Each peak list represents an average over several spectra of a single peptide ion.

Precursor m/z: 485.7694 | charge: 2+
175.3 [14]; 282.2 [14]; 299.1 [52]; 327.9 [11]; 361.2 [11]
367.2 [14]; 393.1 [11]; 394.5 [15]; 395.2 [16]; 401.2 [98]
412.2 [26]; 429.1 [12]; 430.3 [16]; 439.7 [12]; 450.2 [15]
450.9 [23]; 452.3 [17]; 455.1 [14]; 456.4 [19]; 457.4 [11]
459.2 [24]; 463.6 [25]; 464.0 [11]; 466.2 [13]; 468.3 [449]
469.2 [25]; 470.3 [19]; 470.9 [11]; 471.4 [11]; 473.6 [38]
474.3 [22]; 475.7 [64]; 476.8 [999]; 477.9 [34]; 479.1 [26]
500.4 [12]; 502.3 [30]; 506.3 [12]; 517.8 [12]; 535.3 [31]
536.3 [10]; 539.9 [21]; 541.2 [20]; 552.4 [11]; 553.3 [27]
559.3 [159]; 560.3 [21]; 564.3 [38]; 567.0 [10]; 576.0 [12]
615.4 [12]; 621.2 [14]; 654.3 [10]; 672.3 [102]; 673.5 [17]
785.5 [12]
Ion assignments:
m/z 401.2: y3
m/z 502.3: y4
m/z 559.3: y5
m/z 672.3: y6
m/z 299.1: b3
m/z 412.2: b4
m/z 469.2: b5
m/z 541.2: y5-H2O
m/z 553.3: b6-NH3
m/z 476.8: prec-H2O++
m/z 560.3: y5 isotope
Candidate peptides:
1. QGLLGTPER (0.99)
Modifications: none; Chemical formula: C41H71N13O14; Theoretical neutral mass: 969.5243 Da; Matched intensity: 56%; Backbone bonds with an ion: 4 of 8; Protein: GTP cyclohydrolase 1 (SPAC17A5.13, O13774); Order not shown by the fragments: Q1-L3, P7-R9

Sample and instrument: Organism(s): Schizosaccharomyces pombe. How were the ions fragmented? By CID. MS2 resolution: low (0.5 m/z tolerance).